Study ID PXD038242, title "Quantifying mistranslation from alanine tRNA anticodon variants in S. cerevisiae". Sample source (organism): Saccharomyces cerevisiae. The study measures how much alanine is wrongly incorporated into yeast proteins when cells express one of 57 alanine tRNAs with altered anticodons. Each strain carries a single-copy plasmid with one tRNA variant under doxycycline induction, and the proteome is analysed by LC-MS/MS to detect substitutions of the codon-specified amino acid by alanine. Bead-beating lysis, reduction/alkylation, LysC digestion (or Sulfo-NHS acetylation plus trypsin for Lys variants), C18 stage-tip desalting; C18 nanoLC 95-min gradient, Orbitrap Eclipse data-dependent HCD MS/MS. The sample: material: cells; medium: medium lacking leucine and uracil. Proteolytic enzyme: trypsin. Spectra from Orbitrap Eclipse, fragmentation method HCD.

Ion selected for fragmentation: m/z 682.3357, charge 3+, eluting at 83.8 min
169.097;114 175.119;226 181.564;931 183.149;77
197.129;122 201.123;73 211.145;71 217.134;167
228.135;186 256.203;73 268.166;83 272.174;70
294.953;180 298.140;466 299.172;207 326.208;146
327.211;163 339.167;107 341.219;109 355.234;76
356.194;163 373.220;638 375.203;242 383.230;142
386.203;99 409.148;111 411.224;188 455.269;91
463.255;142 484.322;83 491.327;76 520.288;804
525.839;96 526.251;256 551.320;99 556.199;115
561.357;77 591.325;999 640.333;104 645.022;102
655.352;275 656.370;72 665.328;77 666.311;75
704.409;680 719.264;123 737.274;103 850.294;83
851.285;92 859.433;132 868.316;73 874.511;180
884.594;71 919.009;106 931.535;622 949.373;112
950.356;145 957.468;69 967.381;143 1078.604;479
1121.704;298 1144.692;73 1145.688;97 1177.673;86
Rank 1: ENNSEYMVFGK(ac)LAFPTR
Estimated confidence: confident, 99%
Mods: acetylation on K11
Backbone bonds with an ion: 10 of 16
Protein's organism: Saccharomyces cerevisiae
Order not fixed by the main ion series: E1-Y6, P15-T16
Ion assignments:
ion	m/z
y1	175.119
y3	373.220
y4	520.288
y5	591.325
y6	704.409
y7	874.511
y8	931.535
y9	1078.604
y10	1177.673
b6	737.274
b7	868.316
b8	967.381
y3-NH3	356.194
b5-H2O	556.199
b6-H2O	719.264
b7-NH3	851.285
b8-H2O	949.373
b8-NH3	950.356
int(GK(ac))	228.135
int(GK(ac)L)	341.219
int(K(ac)LA)	355.234
int(FGK(ac))	375.203